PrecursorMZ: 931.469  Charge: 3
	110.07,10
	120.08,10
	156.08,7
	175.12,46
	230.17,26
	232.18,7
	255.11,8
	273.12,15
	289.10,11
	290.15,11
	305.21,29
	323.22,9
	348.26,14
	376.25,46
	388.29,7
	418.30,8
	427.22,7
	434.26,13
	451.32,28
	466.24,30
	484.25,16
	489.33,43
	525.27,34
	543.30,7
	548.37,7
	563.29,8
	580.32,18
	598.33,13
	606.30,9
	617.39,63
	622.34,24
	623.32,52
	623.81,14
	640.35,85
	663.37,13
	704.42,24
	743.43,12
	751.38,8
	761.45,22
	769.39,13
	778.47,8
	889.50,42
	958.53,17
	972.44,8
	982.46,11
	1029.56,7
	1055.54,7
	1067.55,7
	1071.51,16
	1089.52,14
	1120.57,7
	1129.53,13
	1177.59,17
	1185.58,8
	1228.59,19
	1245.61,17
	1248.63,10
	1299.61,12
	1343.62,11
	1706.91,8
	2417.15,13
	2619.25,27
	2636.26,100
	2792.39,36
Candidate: [+304.2071]-ALQSGQC[+57.0215]AGAALDVFTEEPPRDR (confident)
Calculated monoisotopic mass: 2791.3884 Da
Backbone bonds with an ion: 15 of 22
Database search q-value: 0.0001
Taxon: Mus musculus
Precursor neutral mass: 2791.385 Da
Labelled peaks: 640.35: y5+, 617.39: b3+, 376.25: b1+, 175.12: y1+, 489.33: b2+, 889.50: b6+, 2792.39: precursor+, 466.24: internal-PPRD, 305.21: tag ion, 704.42: b4+, 622.34: y5-H2O+, 761.45: b5+, 1228.59: y10-NH3+, 1177.59: b9+, 1245.61: y10+, 273.12: y2-NH3+, 348.26: a1+, 769.39: y6+, 1129.53: y9-NH3+, 2417.15: y22+, 743.43: b5-H2O+, 1343.62: y11-NH3+, 290.15: y2+, 289.10: internal-QC[+57.0215], 982.46: y8-NH3+, 120.08: imm. F, 1248.63: b10+, 751.38: y6-H2O+, 543.30: y4+, 1120.57: b8+

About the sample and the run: The biological material was derived from Mus musculus. Experimental condition: material: chondrocytes; extract: total protein (unenriched); fraction: 10. Digestion of the proteins employed trypsin. Which instrument? Orbitrap Fusion Lumos.